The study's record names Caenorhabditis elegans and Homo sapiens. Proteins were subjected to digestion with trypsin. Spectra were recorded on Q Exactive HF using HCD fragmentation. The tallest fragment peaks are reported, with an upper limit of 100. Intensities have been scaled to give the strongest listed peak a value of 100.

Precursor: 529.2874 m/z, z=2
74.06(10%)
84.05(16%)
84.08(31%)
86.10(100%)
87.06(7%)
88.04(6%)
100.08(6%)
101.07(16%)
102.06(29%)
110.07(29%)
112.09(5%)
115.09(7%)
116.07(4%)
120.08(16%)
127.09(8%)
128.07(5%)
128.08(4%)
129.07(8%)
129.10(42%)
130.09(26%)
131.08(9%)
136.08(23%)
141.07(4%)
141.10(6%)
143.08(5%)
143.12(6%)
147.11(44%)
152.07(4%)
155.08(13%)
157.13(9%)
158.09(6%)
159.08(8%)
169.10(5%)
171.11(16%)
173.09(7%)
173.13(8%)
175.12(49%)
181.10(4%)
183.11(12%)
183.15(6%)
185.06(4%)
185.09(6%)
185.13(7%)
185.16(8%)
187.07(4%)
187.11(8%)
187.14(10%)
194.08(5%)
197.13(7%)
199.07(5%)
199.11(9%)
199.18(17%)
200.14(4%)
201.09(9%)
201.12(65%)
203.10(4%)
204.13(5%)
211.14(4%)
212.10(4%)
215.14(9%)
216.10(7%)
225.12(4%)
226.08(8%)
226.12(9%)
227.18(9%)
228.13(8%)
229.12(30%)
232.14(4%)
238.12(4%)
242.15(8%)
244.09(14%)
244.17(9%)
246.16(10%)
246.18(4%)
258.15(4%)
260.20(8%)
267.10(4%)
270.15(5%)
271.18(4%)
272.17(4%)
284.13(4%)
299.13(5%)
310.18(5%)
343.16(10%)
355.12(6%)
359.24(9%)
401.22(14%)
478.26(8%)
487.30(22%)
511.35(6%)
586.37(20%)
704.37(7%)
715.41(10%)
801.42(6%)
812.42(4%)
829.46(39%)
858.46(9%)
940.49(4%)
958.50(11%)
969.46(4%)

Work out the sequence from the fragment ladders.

The precursor, m/z 529.2874 with charge state 2+, has neutral mass 1056.560 Da.

y fragments, read from the C-terminus, starting with one water and one proton (19.018):
y1 175.12: +156.10 = R
y2 246.16: +71.04 = A
y3 359.24: +113.08 = L/I
y4 487.30: +128.06 = Q
y5 586.37: +99.07 = V
y6 715.41: +129.04 = E
y7 829.46: +114.05 = N
y8 958.50: +129.04 = E
Intact peptide (MH+) less the final y ion: 99.07 = V

Series: b; read from: N-terminus; start: a proton (1.007):
b2 229.12: +228.11 = a gap that may be D + L/I, or E + V, or M + P (this step gives no order)
b3 343.16: +114.04 = N
b(n) 812.42: +469.26 = a gap, left open
Gap from the last b ion to MH+ - H2O: 227.14 = a gap that may be A + R, or L/I + N, or Q + V (this step gives no order)

The assignment is VENEVQIAR, and calculation gives its mass as 1056.556 Da. These steps cannot tell L from I.

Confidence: 0.99
Peak assignments: {"84.05": "immonium E-H2O", "86.10": "immonium L/I", "87.06": "immonium N", "101.07": "immonium Q", "102.06": "immonium E", "112.09": "immonium R-NH3", "158.09": "y1-NH3", "175.12": "y1", "201.12": "a2", "229.12": "b2", "246.16": "y2", "343.16": "b3", "359.24": "y3", "487.30": "y4", "586.37": "y5", "715.41": "y6", "812.42": "b7", "829.46": "y7", "940.49": "y8-H2O", "958.50": "y8"}